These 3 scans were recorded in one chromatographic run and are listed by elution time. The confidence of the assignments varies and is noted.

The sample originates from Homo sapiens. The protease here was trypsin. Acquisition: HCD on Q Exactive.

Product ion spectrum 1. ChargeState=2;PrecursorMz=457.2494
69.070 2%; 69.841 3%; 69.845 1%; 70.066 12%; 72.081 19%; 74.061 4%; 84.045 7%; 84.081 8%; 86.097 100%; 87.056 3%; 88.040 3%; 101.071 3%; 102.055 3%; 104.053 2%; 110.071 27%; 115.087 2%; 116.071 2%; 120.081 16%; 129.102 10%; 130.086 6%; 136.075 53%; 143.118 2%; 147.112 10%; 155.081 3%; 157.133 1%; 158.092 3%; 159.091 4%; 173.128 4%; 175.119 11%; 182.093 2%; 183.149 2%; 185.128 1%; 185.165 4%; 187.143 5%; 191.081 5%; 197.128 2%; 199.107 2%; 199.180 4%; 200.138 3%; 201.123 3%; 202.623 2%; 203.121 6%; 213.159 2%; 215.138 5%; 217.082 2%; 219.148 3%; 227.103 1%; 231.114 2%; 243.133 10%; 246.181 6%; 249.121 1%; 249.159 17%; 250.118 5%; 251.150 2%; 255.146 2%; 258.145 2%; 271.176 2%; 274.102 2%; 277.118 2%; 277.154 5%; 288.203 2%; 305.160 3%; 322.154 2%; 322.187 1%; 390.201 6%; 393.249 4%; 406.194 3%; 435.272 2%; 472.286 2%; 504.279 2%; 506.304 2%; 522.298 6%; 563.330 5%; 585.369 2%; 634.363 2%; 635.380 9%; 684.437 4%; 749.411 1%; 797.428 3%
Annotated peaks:
y1 +R 175.119
y2 +L 288.203
y3 +F 435.272
y4 +A 506.304
b2 +YL 277.154
y1-NH3 158.092
y2-NH3 271.176
a2 249.159
immonium L/I 86.097
immonium M 104.053
immonium F 120.081
immonium Y 136.075
What it could be:
- YLMAFLR - 65%
Measured neutral mass: 912.484 Da

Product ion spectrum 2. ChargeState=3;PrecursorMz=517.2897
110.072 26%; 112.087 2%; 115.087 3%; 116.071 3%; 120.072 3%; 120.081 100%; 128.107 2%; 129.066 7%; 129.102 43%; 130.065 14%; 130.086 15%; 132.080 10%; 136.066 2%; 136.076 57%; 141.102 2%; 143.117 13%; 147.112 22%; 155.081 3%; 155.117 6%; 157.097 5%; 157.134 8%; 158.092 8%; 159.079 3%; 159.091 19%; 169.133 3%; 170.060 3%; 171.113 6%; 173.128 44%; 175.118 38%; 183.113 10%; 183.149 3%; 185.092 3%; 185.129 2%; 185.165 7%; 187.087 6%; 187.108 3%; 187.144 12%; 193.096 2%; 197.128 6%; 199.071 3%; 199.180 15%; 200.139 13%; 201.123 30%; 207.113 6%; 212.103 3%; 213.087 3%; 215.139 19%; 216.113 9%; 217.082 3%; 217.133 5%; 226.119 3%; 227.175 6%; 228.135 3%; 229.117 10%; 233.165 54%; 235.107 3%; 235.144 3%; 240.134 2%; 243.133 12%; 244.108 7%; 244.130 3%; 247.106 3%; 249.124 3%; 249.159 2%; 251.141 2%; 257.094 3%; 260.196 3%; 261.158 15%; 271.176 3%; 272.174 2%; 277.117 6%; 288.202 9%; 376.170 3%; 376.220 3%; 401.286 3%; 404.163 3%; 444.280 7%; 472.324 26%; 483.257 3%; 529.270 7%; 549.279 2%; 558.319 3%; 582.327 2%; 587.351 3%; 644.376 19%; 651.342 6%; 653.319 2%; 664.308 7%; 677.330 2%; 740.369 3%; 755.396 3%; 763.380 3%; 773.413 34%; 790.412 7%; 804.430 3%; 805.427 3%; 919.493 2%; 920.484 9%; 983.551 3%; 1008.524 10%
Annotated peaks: no ion series assigned
What it could be: no peptide assigned
Measured neutral mass: 1548.847 Da

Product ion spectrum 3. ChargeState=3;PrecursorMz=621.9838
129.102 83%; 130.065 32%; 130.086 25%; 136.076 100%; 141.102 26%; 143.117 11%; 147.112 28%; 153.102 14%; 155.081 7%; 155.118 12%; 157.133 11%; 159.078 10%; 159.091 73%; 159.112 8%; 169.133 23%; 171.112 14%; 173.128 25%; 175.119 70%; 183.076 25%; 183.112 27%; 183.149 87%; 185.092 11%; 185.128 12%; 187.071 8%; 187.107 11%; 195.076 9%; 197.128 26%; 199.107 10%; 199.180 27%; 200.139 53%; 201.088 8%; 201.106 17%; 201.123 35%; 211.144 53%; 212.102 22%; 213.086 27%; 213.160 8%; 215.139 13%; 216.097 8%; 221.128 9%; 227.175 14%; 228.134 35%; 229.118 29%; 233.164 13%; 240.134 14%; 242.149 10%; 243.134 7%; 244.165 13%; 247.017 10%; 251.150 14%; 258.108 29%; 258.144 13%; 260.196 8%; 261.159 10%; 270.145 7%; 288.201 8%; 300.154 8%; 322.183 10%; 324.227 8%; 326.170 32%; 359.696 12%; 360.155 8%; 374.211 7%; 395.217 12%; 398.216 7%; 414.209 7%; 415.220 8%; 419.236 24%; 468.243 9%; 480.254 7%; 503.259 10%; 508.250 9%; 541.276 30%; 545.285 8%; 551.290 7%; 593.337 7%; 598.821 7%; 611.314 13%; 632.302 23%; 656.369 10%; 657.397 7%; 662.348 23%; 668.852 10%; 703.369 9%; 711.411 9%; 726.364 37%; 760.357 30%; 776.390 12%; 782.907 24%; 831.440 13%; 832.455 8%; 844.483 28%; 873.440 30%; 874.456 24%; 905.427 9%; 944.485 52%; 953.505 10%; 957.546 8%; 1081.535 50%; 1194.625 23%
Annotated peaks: no ion series assigned
What it could be: none found
Measured neutral mass: 1862.930 Da